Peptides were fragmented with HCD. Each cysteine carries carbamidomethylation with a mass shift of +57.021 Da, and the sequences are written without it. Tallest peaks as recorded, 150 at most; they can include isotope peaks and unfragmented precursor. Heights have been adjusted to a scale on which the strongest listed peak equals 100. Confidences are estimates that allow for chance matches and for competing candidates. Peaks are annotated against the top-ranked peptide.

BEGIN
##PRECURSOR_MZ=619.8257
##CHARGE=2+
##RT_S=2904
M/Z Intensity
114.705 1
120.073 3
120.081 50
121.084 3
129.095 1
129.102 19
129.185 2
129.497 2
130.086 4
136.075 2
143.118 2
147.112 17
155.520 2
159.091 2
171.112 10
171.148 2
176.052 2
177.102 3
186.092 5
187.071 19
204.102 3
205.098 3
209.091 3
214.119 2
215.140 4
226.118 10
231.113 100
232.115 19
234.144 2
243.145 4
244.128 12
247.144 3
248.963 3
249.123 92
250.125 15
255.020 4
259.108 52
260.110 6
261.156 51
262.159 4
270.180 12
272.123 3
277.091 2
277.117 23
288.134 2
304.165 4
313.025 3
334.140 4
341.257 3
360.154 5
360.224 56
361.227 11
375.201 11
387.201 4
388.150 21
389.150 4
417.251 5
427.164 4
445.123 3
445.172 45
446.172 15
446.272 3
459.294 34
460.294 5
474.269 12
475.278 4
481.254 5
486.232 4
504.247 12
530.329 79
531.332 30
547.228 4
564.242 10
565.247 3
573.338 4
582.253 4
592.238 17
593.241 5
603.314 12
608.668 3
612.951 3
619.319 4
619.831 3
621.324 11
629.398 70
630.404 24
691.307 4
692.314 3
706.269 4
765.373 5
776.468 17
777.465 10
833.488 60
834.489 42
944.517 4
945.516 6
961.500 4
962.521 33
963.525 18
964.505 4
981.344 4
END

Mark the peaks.
147.112: y1
261.156: y2
360.224: y3
459.294: y4
530.329: y5
629.398: y6
776.468: y7
833.488: y8
417.251: y8++
962.521: y9
277.117: b2
129.102: y1-H2O
130.086: y1-NH3
243.145: y2-H2O
244.128: y2-NH3
944.517: y9-H2O
945.516: y9-NH3
259.108: b2-H2O
388.150: b3-H2O
445.172: b4-H2O
592.238: b5-H2O
691.307: b6-H2O
249.123: a2
143.118: int(VA-CO)
171.112: int(VA)
177.102: int(GF-CO)
187.071: int(EG)
205.098: int(GF)
214.119: int(VN)
247.144: int(FV)
270.180: int(VAV)
304.165: int(GFV)
334.140: int(FEG)
375.201: int(GFVA)
120.081: immonium F
121.084: immonium F isotope
250.125: a2 isotope
260.110: b2-H2O isotope
262.159: y2 isotope
361.227: y3 isotope
389.150: b3-H2O isotope
446.172: b4-H2O isotope
460.294: y4 isotope
531.332: y5 isotope
593.241: b5-H2O isotope
630.404: y6 isotope
692.314: b6-H2O isotope
777.465: y7 isotope
834.489: y8 isotope
963.525: y9 isotope

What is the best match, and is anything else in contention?
EFEGFVAVVNK (99%)

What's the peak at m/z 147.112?
Assignment for m/z 147.112: y1, i.e. the last residue (K), charge 1+.